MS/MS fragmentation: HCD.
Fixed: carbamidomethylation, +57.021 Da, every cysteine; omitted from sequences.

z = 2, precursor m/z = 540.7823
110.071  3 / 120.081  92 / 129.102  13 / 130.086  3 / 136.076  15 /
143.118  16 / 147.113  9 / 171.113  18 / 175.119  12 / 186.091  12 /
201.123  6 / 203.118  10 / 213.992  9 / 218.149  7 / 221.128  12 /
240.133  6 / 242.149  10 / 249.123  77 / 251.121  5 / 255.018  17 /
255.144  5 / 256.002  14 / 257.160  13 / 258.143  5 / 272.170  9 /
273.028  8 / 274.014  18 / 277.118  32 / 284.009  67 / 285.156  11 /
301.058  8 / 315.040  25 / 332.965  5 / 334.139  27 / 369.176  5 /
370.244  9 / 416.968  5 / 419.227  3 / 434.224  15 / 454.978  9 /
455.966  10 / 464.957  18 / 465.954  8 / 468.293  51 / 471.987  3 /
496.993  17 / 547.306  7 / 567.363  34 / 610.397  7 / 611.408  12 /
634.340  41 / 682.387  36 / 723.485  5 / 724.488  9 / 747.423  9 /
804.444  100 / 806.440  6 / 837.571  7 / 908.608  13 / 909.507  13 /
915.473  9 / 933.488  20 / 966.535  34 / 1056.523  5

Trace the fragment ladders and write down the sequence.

Precursor record: m/z 540.7823 | charge 2+ | neutral mass 1079.550 Da.

The y-ion series, read from the C-terminus, with a start of 19.018 (water plus a proton):
y1 147.113: +128.095 = K
y2 218.149: +71.036 = A
y4 434.224: +216.075 = possibly D + T, or E + S (order not shown)
y5 547.306: +113.082 = L/I
y6 634.340: +87.034 = S
y7 747.423: +113.083 = L/I
y8 804.444: +57.021 = G
y9 933.488: +129.044 = E
What remains between the final y ion and the whole peptide (MH+)? 147.07 = F

b ladder from the N-terminus, baseline proton = 1.007:
b2 277.118: +276.111 = possibly E + F (order not shown)
b3 334.139: +57.021 = G

Putting the steps together: FEGLSL(216.075 Da)AK. This is not a full sequence. L is written for L/I.

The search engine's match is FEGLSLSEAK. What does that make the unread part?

216.075: SE, 216.075 by calculation
Peptide mass: 1079.550 Da (calculated).

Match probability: 0.99
Assignments: imm. F at 120.081 | y1-H2O at 129.102 | y1-NH3 at 130.086 | internal-GL-CO at 143.118 | y1 at 147.113 | internal-GL at 171.113 | y2-NH3 at 201.123 | y2 at 218.149 | internal-GLS-H2O at 240.133 | a2 at 249.123 | internal-GLS at 258.143 | b2 at 277.118 | b3 at 334.139 | y4 at 434.224 | y5 at 547.306 | y6 at 634.340 | y7 at 747.423 | y8 at 804.444 | y9-H2O at 915.473 | y9 at 933.488